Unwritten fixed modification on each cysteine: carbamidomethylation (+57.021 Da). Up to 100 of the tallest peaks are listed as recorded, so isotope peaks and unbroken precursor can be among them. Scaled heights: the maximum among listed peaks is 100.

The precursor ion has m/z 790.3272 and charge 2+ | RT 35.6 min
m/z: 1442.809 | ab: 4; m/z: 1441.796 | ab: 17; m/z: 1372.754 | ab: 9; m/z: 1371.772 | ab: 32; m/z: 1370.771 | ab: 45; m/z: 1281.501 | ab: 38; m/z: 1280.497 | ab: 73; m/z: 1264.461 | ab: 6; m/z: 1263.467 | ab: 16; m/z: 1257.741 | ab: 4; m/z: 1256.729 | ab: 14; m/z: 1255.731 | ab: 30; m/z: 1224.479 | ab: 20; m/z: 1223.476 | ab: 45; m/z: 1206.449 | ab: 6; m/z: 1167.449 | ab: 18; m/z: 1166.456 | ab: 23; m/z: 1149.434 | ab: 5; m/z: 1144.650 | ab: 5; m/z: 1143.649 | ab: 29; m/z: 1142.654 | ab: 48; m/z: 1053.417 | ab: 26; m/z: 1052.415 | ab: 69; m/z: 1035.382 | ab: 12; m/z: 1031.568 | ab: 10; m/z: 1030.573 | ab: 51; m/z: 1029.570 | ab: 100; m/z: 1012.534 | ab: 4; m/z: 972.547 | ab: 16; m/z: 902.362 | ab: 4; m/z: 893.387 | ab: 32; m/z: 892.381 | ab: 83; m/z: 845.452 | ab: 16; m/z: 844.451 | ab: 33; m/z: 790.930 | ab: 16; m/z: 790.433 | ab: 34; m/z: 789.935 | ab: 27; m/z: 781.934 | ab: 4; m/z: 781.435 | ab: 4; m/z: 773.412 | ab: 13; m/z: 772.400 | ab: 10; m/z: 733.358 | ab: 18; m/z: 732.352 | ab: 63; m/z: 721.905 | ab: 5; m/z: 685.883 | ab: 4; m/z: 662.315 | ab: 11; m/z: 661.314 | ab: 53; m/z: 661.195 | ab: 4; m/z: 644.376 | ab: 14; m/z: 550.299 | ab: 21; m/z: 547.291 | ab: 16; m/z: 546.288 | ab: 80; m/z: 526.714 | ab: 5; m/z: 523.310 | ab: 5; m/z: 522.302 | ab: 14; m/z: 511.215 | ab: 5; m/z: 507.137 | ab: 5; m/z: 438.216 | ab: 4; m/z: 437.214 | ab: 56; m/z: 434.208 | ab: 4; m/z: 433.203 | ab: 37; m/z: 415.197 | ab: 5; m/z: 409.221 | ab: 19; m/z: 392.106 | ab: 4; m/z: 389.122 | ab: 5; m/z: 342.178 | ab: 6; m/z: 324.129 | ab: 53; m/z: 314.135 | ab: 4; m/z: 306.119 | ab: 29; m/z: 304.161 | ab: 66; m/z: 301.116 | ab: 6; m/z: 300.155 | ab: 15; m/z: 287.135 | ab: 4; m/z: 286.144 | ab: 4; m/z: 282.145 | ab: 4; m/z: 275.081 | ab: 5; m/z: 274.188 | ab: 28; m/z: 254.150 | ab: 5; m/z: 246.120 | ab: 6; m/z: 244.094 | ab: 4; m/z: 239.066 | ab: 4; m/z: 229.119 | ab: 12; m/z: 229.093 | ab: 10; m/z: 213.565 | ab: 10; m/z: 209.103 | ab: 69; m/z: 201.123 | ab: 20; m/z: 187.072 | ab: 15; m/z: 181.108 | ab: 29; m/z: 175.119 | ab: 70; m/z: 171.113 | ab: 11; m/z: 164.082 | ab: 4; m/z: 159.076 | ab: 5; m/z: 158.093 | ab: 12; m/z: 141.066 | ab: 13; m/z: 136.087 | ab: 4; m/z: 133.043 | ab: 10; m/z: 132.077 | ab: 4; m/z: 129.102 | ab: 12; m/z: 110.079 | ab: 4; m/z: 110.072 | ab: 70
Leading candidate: ADLGGNCCADLEER 0.99
Mass error: -0.3 ppm; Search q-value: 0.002; Termini: one end was not made by the enzyme; Residues the ladder does not order: A1-D2
Peak identities:
Imm-C(cam): 133.043
y1-NH3: 158.093
a2: 159.076
internal LG: 171.113
y1: 175.119
b2: 187.072
internal DL-CO: 201.123
internal GGN: 229.093
internal DL: 229.119
internal NC: 275.081
b3-H2O: 282.145
y2-NH3: 287.135
b3: 300.155
y2: 304.161
internal LGGN: 342.178
internal GGNC: 389.122
internal CCA: 392.106
y3-H2O: 415.197
y3: 433.203
y3 13C: 434.208
b6-NH3: 511.215
y8²⁺: 526.714
y4: 546.288
y4 13C: 547.291
y5: 661.314
y5 13C: 662.315
y6: 732.352
y6 13C: 733.358
y7: 892.381
y7 13C: 893.387
y8-NH3: 1035.382
y8: 1052.415
y8 13C: 1053.417
y9-NH3: 1149.434
y9: 1166.456
y9 13C: 1167.449
y10-NH3: 1206.449
y10: 1223.476
y10 13C: 1224.479
y11-NH3: 1263.467
y11-NH3 13C: 1264.461
y11: 1280.497
y11 13C: 1281.501

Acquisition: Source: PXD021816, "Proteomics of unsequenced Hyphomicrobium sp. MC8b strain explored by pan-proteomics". The sample was taken from Hyphomicrobium sp. MC8b. Protein cleavage by trypsin. MS instrument: Q Exactive HF.